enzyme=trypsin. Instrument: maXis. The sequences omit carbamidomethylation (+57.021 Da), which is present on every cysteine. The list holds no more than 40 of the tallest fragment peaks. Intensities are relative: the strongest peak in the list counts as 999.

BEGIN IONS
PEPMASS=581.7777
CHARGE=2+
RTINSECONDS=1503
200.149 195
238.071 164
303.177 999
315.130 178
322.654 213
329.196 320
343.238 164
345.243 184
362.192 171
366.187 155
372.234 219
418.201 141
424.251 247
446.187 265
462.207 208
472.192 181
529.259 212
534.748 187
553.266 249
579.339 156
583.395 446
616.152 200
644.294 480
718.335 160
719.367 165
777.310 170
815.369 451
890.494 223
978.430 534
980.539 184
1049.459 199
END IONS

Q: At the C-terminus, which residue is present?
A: Arginine [R].

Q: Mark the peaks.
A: 303.177 [y2], 322.654 [y5(2+)], 418.201 [y3], 644.294 [y5], 815.369 [y7], 978.430 [y8], 1049.459 [y9]

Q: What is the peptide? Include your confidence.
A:
1. LAYGNPEDQR, almost certain, 99%

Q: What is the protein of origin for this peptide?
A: U-box domain-containing protein 13 (PUB13, Q9SNC6), residues 361 to 370 (not unique: other genes encoding it, 3).

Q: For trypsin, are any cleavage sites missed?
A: Count: 0.